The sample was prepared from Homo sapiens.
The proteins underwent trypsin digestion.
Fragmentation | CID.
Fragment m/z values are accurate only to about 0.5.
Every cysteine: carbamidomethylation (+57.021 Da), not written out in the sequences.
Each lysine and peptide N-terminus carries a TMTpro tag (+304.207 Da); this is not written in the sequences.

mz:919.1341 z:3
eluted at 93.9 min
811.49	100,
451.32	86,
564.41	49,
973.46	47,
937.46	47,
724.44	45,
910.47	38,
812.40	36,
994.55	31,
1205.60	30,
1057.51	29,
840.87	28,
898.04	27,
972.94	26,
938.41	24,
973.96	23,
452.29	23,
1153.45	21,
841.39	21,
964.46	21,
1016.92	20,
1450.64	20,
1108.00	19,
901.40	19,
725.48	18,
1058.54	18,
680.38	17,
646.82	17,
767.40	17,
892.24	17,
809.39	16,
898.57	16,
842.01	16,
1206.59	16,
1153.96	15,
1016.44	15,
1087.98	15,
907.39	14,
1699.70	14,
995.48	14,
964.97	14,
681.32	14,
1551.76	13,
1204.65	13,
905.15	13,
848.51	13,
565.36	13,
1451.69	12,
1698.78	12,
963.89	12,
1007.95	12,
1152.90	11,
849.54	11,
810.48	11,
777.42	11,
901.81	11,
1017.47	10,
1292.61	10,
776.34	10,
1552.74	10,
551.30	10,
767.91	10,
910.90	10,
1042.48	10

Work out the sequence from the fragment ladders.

Since the precursor at m/z 919.1341 has charge 3+, its neutral mass is 2754.380 Da.

Start at 19.018 (water plus a proton) and follow the y series from the C-terminus:
y1 451.32: +432.30 = K(+304.21)
y2 564.41: +113.09 = L/I
y3 724.44: +160.03 = C(+57.02)
y4 811.49: +87.05 = S
y5 910.47: +98.98 = V
y6 1057.51: +147.04 = maybe F, or M(+15.99)
y7 1204.65: +147.14 = F
Taking the last y ion from MH+ leaves 1550.74 = a gap, left open

The b ions, taken from the N-terminus, build up from a proton (1.007):
b2 551.30: +550.29 = a gap (could be D + M, or F + V, or M(+15.99) + V, after taking off the terminal +304.21, in either order)
b3 680.38: +129.08 = E
b4 809.39: +129.01 = E
b5 937.46: +128.07 = Q
b6 994.55: +57.09 = G
b8 1205.60: +211.05 = a gap (could be N + P, in either order)
b9 1292.61: +87.01 = S
b11 1450.64: +158.03 = a gap (could be A + S, or G + T, in either order)
b12 1551.76: +101.12 = T
b13 1698.78: +147.02 = F

Sequence with mass gaps: [550.29 Da]EEQG[211.05 Da]S[158.03 Da]TF[147.04 Da]VSCLK. Mass does not tell L from I, so L stands for either.

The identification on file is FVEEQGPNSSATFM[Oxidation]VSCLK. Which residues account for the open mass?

- [TMTpro]-FV: calculated 550.344, observed 550.29
- PN: calculated 211.096, observed 211.05
- SA: calculated 158.069, observed 158.03
- M[Oxidation]: calculated 147.035, observed 147.04
The whole peptide comes to 2754.385 Da, against 2754.380 measured.

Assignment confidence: firm, 99%
Annotated peaks: 811.49 y4, 451.32 y1, 564.41 y2, 973.46 b15^2+, 937.46 b5, 724.44 y3, 910.47 y5, 812.40 y4 isotope, 994.55 b6, 1205.60 b8, 1057.51 y6, 840.87 b13-H2O^2+, 938.41 b5 isotope, 1450.64 b11, 725.48 y3 isotope, 1058.54 y6 isotope, 680.38 b3, 646.82 b9^2+, 809.39 b4, 1206.59 b8 isotope, 1016.44 b16^2+, 1699.70 b13 isotope, 995.48 b6 isotope, 1551.76 b12, 1204.65 y7, 565.36 y2 isotope, 1451.69 b11 isotope, 1698.78 b13, 1152.90 y18^2+ or b18^2+, 810.48 b4 isotope, 1292.61 b9, 776.34 b12^2+ or y11^2+, 1552.74 b12 isotope, 551.30 b2